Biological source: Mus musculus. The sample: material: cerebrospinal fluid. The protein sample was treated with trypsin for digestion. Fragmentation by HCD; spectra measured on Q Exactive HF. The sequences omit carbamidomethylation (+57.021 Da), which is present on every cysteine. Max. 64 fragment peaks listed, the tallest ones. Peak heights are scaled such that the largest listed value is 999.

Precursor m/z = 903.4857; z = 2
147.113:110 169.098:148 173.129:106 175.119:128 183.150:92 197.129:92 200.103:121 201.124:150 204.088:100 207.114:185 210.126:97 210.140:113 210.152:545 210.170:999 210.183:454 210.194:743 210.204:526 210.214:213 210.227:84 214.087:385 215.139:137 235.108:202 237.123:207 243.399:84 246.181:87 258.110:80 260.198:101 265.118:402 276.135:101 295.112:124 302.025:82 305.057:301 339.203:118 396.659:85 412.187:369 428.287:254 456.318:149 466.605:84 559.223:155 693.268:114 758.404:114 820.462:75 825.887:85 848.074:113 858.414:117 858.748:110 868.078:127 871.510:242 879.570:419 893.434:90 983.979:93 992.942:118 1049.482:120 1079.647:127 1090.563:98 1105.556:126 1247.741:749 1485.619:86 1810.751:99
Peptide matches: {"TYFM[Oxidation]PAAEPLQLPAIK": 0.99}
Formula: C85H132N18O23S | Theoretical neutral mass: 1804.9433 Da | Error: +7.5 ppm | Explained intensity: 26% | Backbone bonds with an ion: 8 of 15 | Source protein: Vitamin D-binding protein (Gc, P21614) | Organism: Mus musculus | Peptide ends: one end was not made by the enzyme
Annotation:
147.113 110 y(1)
169.098 148 none
173.129 106 none
175.119 128 none
183.150 92 none
197.129 92 none
200.103 121 none
201.124 150 none
204.088 100 none
207.114 185 none
210.126 97 none
210.140 113 none
210.152 545 none
210.170 999 none
210.183 454 none
210.194 743 none
210.204 526 none
210.214 213 none
210.227 84 none
214.087 385 none
215.139 137 none
235.108 202 none
237.123 207 a(2)
243.399 84 none
246.181 87 none
258.110 80 none
260.198 101 y(2)
265.118 402 b(2)
276.135 101 none
295.112 124 none
302.025 82 none
305.057 301 none
339.203 118 int PLQ
396.659 85 none
412.187 369 b(3)
428.287 254 y(4)
456.318 149 none
466.605 84 none
559.223 155 b(4)
693.268 114 none
758.404 114 none
820.462 75 none
825.887 85 none
848.074 113 none
858.414 117 none
858.748 110 none
868.078 127 none
871.510 242 none
879.570 419 y(8)
893.434 90 none
983.979 93 none
992.942 118 none
1049.482 120 none
1079.647 127 y(10)
1090.563 98 none
1105.556 126 none
1247.741 749 y(12)
1485.619 86 none
1810.751 99 none